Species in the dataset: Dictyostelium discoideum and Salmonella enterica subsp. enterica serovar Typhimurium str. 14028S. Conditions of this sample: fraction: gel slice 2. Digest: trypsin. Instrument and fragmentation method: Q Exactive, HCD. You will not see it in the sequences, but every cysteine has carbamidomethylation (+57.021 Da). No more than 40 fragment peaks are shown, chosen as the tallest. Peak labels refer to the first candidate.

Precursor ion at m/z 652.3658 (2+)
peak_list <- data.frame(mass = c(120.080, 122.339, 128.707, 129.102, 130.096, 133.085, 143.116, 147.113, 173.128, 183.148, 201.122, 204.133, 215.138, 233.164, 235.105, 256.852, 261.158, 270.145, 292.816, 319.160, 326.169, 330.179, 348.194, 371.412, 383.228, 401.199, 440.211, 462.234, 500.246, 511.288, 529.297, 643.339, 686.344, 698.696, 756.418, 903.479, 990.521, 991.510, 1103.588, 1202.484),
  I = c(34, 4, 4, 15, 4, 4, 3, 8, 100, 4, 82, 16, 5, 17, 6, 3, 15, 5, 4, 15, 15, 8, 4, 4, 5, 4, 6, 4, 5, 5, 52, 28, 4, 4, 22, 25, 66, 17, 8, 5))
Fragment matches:
- Imm-F, 120.08
- y1-H2O, 129.10
- y1, 147.11
- a2, 173.13
- b2, 201.12
- y2, 204.13
- int. FI-CO, 233.16
- int. SF, 235.11
- int. FI, 261.16
- y3, 319.16
- int. PLD, 326.17
- b4-H2O, 383.23
- int. NPLD, 440.21
- int. SFIN, 462.23
- y5-H2O, 511.29
- y5, 529.30
- y6, 643.34
- y7, 756.42
- y9, 990.52
Best candidate: SLISFINPLDGK
Chance of being right: 99%
Modified residues: none | Calculated monoisotopic mass: 1302.7184 Da | Error: -1.0 ppm | Bond coverage: 8 of 11 | Protein match: ER membrane protein complex subunit 1 (DDB_G0276243, Q552B8) | Position in protein: 568-579 | Species: Dictyostelium discoideum